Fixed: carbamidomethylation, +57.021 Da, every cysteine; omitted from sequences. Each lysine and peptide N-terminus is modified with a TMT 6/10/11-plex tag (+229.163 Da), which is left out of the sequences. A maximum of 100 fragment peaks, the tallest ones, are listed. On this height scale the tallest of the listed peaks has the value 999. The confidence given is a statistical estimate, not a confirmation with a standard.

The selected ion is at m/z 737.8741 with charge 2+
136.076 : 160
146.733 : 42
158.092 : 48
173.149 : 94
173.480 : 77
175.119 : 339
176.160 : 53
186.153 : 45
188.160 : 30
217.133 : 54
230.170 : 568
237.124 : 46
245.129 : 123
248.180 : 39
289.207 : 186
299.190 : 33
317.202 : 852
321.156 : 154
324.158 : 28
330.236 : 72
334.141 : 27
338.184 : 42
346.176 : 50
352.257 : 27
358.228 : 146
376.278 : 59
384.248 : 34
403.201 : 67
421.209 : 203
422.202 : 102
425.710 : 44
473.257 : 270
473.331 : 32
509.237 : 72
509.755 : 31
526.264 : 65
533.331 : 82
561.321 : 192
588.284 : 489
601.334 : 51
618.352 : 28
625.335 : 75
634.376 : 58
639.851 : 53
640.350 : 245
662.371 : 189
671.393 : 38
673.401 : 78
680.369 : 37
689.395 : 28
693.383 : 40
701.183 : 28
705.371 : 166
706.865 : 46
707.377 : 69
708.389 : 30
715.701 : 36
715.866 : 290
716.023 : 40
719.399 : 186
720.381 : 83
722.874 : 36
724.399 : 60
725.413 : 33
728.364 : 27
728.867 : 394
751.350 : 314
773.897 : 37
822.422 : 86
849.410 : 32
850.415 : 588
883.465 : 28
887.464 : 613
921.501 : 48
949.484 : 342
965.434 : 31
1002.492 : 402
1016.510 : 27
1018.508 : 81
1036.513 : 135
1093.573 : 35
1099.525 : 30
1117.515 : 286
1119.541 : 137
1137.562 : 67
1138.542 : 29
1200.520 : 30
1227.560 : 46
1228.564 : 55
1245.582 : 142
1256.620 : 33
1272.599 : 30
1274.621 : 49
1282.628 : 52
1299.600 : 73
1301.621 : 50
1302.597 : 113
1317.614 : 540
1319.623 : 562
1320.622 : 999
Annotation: 175.12: y1 +R, 338.18: y2 +Y, 526.26: y4 +ST, 625.34: y5 +V, 724.40: y6 +V, 887.46: y7 +Y, 1002.49: y8 +D, 1117.52: y9 +D, 358.23: b1 +Q, 473.26: b2 +D, 588.28: b3 +D, 751.35: b4 +Y, 850.42: b5 +V, 949.48: b6 +V, 1036.51: b7 +S, 1137.56: b8 +T, 158.09: y1-17, 321.16: y2-17, 422.20: y3-17, 509.24: y4-17, 707.38: y6-17, 1018.51: b7-18, 1119.54: b8-18, 1282.63: b9-18, 330.24: a1, 822.42: a5, 728.87: p-18^2, 136.08: immonium Y, 230.17: cleaved tag
Match: QDDYVVSTYR (0.99)
Formula: C62[13C]4H100N15[15N]O22 | Calculated monoisotopic mass: 1473.7303 Da | Explained intensity: 46% | Bond coverage: 9 of 9 | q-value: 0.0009 | Protein: Pyruvate dehydrogenase E1 component subunit alpha (CHLRE_02g099850v5, A0A2K3E272) | Organism: Chlamydomonas reinhardtii | Neutral mass: 1473.734 Da | Stretches of unproven order: none

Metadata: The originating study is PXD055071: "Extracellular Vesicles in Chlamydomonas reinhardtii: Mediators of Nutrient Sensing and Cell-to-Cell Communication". Organism(s): Chlamydomonas reinhardtii. Proteins were cut into peptides with trypsin. Instrument = Orbitrap Fusion; fragmentation = HCD.